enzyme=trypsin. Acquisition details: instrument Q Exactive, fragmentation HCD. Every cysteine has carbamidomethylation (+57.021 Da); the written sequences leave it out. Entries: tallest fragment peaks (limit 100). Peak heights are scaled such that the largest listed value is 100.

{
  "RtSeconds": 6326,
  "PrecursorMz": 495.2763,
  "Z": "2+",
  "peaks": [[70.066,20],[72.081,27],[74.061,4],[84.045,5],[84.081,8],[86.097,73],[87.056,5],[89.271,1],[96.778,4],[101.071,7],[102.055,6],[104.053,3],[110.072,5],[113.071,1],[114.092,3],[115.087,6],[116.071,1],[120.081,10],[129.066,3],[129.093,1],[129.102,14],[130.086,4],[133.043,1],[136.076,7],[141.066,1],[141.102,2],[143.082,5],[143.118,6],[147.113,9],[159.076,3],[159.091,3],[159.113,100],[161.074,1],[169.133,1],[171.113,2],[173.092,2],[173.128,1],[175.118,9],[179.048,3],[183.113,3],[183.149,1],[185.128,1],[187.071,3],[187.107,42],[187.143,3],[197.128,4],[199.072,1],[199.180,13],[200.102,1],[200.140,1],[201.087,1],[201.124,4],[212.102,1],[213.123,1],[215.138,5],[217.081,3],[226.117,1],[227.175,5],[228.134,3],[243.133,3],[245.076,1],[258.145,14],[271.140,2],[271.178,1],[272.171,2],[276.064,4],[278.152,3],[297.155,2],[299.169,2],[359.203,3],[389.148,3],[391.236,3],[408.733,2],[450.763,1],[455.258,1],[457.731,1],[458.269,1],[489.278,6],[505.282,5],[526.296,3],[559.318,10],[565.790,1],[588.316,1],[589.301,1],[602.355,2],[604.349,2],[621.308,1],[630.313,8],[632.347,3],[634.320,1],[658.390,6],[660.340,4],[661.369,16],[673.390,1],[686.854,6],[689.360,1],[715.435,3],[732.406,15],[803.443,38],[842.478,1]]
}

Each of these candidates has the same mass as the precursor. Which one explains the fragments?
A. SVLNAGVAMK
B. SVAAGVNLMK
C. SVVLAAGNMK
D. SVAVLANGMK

B
Per candidate, the matched b and y ions number 5 for A, 10 for B, 4 for C and 6 for D.

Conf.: confident
Fragment ions: {"159.11": "a2", "86.10": "Imm-L/I", "187.11": "b2", "803.44": "y8", "72.08": "Imm-V", "661.37": "y6", "732.41": "y7", "258.15": "b3", "129.10": "y1-18", "147.11": "y1", "84.08": "Imm-K-17", "101.07": "int AG-28", "143.12": "int VA-28", "115.09": "int AA-28", "87.06": "Imm-N", "505.28": "y4", "143.08": "int AA", "130.09": "y1-17", "104.05": "Imm-M", "228.13": "int NL", "129.07": "int AG", "391.24": "y3", "278.15": "y2", "271.14": "int GVN", "604.35": "y5", "171.11": "int VA", "299.17": "int VAAG", "200.14": "int NL-28", "200.10": "int AAG"}